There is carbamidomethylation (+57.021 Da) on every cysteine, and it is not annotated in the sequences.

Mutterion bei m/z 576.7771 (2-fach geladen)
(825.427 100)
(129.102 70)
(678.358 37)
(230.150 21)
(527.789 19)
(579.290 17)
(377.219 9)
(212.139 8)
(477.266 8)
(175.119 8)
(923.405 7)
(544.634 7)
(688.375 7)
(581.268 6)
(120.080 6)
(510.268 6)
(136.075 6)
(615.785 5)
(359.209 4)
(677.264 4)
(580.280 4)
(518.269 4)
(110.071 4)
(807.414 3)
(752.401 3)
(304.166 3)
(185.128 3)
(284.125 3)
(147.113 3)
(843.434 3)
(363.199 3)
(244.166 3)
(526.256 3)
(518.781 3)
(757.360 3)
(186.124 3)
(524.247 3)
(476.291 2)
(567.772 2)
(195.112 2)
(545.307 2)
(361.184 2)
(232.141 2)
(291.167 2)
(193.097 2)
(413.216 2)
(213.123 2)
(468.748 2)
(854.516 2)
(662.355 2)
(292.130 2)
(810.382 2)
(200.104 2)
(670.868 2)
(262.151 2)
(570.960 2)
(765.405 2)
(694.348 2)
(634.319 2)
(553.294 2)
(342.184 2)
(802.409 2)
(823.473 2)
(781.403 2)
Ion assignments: {"120.080": "imm(F)", "175.119": "y1", "212.139": "b2-H2O", "213.123": "b2-NH3", "230.150": "b2", "262.151": "y2", "359.209": "b3-H2O", "363.199": "y3", "377.219": "b3", "413.216": "y7-H3PO4^2+", "476.291": "b4", "477.266": "y8-H3PO4^2+", "510.268": "y4", "526.256": "y8^2+", "527.789": "prec-H3PO4^2+", "545.307": "b5-H3PO4", "567.772": "prec-H2O^2+", "579.290": "y5-H3PO4", "677.264": "y5", "678.358": "y6-H3PO4", "825.427": "y7-H3PO4", "923.405": "y7"}
Putative IDs:
1) TKFVS(ph)FTSR, 0.99
Molecular formula: C49H78N13O17P
Theoretical neutral mass: 1151.5376 Da
Mass error: +1.8 ppm
Share of listed intensity explained: 59%
Bond coverage: 8 of 8
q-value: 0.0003
Protein: Ephexin-1 (Ngef, Q8CHT1)
Position in protein: 602-610
Organism: Mus musculus
Order not fixed by the main ion series: none

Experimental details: The specimen is from Mus musculus. The peptides result from digestion with trypsin. Measured on Orbitrap Fusion Lumos (HCD).